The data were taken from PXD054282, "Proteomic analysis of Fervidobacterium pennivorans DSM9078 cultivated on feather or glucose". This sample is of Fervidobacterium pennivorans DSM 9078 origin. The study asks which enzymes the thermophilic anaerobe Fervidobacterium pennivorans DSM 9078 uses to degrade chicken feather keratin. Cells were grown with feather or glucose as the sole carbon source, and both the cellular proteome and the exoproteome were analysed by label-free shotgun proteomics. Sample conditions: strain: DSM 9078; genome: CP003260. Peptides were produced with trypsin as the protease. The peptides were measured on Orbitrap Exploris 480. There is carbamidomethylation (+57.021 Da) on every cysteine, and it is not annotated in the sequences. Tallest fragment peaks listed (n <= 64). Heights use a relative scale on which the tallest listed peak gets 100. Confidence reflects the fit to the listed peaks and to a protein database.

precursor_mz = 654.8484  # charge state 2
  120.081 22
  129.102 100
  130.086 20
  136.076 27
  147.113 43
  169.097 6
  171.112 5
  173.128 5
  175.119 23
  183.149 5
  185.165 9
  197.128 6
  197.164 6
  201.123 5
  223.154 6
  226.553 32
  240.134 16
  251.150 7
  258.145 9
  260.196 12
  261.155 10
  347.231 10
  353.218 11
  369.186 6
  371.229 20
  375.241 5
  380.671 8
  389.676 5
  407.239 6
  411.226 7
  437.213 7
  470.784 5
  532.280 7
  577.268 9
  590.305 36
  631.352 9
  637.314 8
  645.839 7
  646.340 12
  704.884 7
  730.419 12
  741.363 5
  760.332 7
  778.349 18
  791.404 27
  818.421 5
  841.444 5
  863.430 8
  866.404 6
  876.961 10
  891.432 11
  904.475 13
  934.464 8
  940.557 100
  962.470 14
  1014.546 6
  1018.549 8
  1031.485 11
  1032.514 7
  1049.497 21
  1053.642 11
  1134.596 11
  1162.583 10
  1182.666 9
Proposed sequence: RASFDNSLASLK
Confidence in the match: secure
Other candidates: none
Precursor mass error: -0.9 ppm; Intensity explained: 41%; Protein: Elongation factor G (Ferpe_0029, H9U9J8); Location: 130-141; Measured neutral mass: 1307.682 Da
Fragment assignments: 120.08 F immonium | 129.10 y1-H2O | 130.09 y1-NH3 | 147.11 y1 | 260.20 y2 | 347.23 y3 | 380.67 b7-H2O 2+ | 389.68 b7 2+ | 437.21 b8-H2O 2+ | 532.28 y10-H2O 2+ | 577.27 b5 | 645.84 precursor-H2O 2+ | 646.34 precursor-NH3 2+ | 760.33 b7-H2O | 778.35 b7 | 863.43 a8 | 891.43 b8 | 962.47 b9 | 1031.49 b10-H2O | 1049.50 b10 | 1134.60 a11 | 1162.58 b11